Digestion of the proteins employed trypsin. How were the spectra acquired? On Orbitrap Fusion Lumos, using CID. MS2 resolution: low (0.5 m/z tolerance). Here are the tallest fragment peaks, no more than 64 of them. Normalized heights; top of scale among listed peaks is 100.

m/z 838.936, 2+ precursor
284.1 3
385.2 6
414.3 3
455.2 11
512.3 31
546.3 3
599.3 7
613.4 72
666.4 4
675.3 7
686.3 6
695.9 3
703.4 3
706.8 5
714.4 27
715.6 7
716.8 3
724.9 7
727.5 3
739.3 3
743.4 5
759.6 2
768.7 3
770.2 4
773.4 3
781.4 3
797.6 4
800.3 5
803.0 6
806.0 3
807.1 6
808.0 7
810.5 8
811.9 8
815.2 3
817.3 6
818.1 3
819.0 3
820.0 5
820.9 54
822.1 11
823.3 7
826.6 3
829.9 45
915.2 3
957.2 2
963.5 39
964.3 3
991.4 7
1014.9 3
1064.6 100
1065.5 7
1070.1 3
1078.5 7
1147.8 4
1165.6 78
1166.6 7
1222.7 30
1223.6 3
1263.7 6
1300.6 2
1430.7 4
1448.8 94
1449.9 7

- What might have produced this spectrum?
  [+229.1629]-ALGGASGGYTTGPEPL, confident

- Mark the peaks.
  414.3 -> b2, 455.2 -> y4, 512.3 -> y5, 599.3 -> b5, 613.4 -> y6, 686.3 -> b6, 714.4 -> y7, 743.4 -> b7, 829.9 -> p-H2O²⁺, 963.5 -> b9, 964.3 -> b9 M+1, 991.4 -> y10, 1064.6 -> b10, 1065.5 -> b10 M+1, 1078.5 -> y11, 1165.6 -> b11, 1166.6 -> b11 M+1, 1222.7 -> b12, 1223.6 -> b12 M+1, 1430.7 -> b14-H2O, 1448.8 -> b14, 1449.9 -> b14 M+1

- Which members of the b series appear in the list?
  b2, b5, b6, b7, b9, b10, b11, b12 and b14.

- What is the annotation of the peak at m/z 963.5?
  m/z 963.5 represents b9, namely the first 9 residues (ALGGASGGY), charge 1+.

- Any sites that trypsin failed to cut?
  None present.

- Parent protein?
  Glycine C-acetyltransferase (Gcat, A0A0G2K2Q2), residues 263 to 278.